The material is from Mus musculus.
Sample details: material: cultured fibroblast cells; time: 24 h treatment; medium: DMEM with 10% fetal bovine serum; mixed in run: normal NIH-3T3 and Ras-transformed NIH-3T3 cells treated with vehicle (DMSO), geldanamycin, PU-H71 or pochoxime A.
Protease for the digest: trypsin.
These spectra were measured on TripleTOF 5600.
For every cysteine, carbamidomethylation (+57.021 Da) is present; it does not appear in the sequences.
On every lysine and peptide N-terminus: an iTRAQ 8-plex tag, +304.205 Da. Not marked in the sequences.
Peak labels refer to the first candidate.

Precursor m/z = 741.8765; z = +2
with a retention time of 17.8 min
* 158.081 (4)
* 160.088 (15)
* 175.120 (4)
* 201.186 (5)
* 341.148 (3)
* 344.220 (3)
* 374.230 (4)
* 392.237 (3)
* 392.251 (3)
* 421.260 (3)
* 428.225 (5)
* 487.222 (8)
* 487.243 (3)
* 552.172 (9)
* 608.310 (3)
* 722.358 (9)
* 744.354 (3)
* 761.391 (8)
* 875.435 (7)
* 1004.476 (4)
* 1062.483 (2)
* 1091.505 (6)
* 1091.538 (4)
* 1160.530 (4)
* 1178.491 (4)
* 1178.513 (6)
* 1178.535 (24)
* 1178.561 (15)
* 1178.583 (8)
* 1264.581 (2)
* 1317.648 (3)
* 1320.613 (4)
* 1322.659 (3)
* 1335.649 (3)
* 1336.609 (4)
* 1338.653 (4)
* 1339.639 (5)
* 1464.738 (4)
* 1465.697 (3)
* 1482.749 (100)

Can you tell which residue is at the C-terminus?
Arginine, i.e. R.

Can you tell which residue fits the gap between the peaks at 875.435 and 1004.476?
The residue mass of glutamate (E) is 129.043, which matches the gap of 129.041.

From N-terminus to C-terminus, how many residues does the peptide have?
10 residues.

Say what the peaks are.
precursor = 1482.75, b4 = 722.36, y6 = 761.39, y7 = 875.44, y9 = 1091.51, y1 = 175.12, y8 = 1004.48, b1 = 392.25, b3 = 608.31, y3 = 421.26, y6-NH3 = 744.35, b7 = 1062.48

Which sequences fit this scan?
SSENPNEVFR (99%)